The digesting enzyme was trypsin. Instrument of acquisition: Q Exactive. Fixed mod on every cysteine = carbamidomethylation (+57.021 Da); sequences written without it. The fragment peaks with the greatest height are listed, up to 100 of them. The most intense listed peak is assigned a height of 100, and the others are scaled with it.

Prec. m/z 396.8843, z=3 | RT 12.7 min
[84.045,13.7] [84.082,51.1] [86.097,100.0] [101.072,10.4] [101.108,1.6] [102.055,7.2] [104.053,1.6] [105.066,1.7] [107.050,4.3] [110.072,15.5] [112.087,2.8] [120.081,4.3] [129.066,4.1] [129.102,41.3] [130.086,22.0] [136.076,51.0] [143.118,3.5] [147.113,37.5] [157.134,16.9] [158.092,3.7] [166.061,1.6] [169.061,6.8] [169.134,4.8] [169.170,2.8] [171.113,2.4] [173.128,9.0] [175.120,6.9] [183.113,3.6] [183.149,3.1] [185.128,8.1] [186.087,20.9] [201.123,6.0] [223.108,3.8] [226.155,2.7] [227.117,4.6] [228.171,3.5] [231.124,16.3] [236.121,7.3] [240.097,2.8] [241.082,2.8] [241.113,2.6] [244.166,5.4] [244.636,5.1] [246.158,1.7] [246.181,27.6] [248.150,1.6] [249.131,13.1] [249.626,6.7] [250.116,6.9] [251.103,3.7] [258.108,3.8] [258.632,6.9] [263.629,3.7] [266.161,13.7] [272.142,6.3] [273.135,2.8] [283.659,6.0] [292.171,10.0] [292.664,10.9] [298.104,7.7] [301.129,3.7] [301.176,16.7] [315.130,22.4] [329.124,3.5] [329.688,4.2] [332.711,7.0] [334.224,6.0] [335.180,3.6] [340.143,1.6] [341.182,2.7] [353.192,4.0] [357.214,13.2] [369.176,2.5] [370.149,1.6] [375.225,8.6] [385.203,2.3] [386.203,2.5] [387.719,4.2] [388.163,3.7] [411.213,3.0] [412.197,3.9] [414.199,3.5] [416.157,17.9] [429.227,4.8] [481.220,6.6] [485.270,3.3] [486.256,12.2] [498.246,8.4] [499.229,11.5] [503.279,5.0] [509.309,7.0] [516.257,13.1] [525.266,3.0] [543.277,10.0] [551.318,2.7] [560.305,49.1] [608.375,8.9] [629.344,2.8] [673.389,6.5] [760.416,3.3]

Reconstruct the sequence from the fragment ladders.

From precursor m/z 396.8843 and charge 3+, the neutral mass comes to 1187.631 Da.

y series read C-terminus first; origin at water plus a proton (19.018):
y1 147.113: +128.095 = K
y2 246.181: +99.068 = V
y3 375.225: +129.044 = E
y4 503.279: +128.054 = Q
y5 560.305: +57.026 = G
y6 673.389: +113.084 = L/I
y7 760.416: +87.027 = S
What is left from the last y ion to MH+: 428.22 = a gap, not read here

Start at 1.007 (a proton) and follow the b series from the N-terminus:
b2 266.161: +265.154 = a gap that fits H + K (order open)
b3 429.227: +163.066 = Y
b4 516.257: +87.030 = S
b5 629.344: +113.087 = L/I

Combined: <gap 265.154>YSLGQEVK. These steps give only the mass of each gap. Each L may be isoleucine.

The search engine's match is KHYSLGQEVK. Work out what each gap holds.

- KH: calculated 265.154, observed 265.154
Its calculated mass is 1187.630 Da, and the precursor gives 1187.631.

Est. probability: 0.99
Fragment ions:
86.097 imm L/I
84.082 imm K-17
136.076 imm Y
560.305 y5
129.102 y1-18
147.113 y1
246.181 y2
315.130 GQE internal
130.086 y1-17
186.087 GQ internal
110.072 imm H
84.045 imm E-18
266.161 b2
357.214 y3-18
249.131 b2-17
516.257 b4
486.256 y4-17
499.229 b4-17
101.072 imm Q
543.277 y5-17
173.128 SL-28 internal
375.225 y3
498.246 b4-18
102.055 imm E
258.632 b4^2
250.116 b4-17^2
249.626 b4-18^2
673.389 y6
272.142 y5-17^2
201.123 SL internal
503.279 y4
429.227 b3
412.197 b3-17
258.108 QE internal
223.108 YS-28 internal
301.129 HY internal
388.163 HYS internal
158.092 GQ-28 internal
251.103 YS internal
183.113 SL-18 internal
414.199 GQEV internal
143.118 LG-28 internal
228.171 y2-18
760.416 y7
485.270 y4-18
411.213 b3-18
273.135 HY-28 internal
629.344 b5
240.097 QE-18 internal
386.203 SLGQ internal
171.113 LG internal
101.108 a1
248.150 b2-18
370.149 HYS-18 internal